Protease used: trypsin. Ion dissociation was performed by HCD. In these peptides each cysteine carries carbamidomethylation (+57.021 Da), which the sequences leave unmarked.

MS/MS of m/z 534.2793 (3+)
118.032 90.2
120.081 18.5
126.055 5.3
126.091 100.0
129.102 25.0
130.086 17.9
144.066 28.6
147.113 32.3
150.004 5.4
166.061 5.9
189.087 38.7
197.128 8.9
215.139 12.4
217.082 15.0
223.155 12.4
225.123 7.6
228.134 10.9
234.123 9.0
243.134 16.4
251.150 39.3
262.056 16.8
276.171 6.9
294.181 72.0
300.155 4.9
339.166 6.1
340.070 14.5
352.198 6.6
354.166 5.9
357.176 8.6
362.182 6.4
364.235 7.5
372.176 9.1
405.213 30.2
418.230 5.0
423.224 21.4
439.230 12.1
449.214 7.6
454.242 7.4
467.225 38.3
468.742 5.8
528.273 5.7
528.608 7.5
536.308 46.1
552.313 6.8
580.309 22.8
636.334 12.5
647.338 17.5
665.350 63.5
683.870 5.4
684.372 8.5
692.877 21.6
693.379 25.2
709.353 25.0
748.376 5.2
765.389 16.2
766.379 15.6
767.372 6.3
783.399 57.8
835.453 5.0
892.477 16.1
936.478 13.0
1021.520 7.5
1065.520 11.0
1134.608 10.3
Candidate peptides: {"DTLHLEGK(ac)ELEFK": "45%", "DTIHLEGK(ac)ELEFK": "45%"}
Measured neutral mass: 1599.816 Da
Marked peaks under the best match: 147.11 [y1] | 294.18 [y2] | 423.22 [y3] | 536.31 [y4] | 665.35 [y5] | 835.45 [y6] | 418.23 [y6 2+] | 892.48 [y7] | 1021.52 [y8] | 1134.61 [y9] | 636.33 [y10 2+] | 692.88 [y11 2+] | 217.08 [b2] | 467.23 [b4] | 580.31 [b5] | 709.35 [b6] | 766.38 [b7] | 936.48 [b8] | 468.74 [b8 2+] | 1065.52 [b9] | 129.10 [y1-H2O] | 130.09 [y1-NH3] | 276.17 [y2-H2O] | 405.21 [y3-H2O] | 647.34 [y5-H2O] | 683.87 [y11-H2O 2+] | 449.21 [b4-H2O] | 189.09 [a2] | 439.23 [a4] | 552.31 [a5] | 528.27 [parent-H2O 3+] | 528.61 [parent-NH3 3+] | 197.13 [internal TL-H2O] | 215.14 [internal TL] | 223.16 [internal LH-CO] | 225.12 [internal LE-H2O] | 228.13 [internal GK(ac)] | 243.13 [internal LE] | 251.15 [internal LH] | 300.16 [internal K(ac)E] | 339.17 [internal EGK(ac)-H2O] | 352.20 [internal TLH] | 354.17 [internal ELE-H2O] | 357.18 [internal EGK(ac)] | 364.24 [internal LHL] | 372.18 [internal ELE] | 120.08 [Imm-F] | 126.09 [Imm-K(ac)-NH3] | 684.37 [y11-H2O 2+ isotope] | 693.38 [y11 2+ isotope]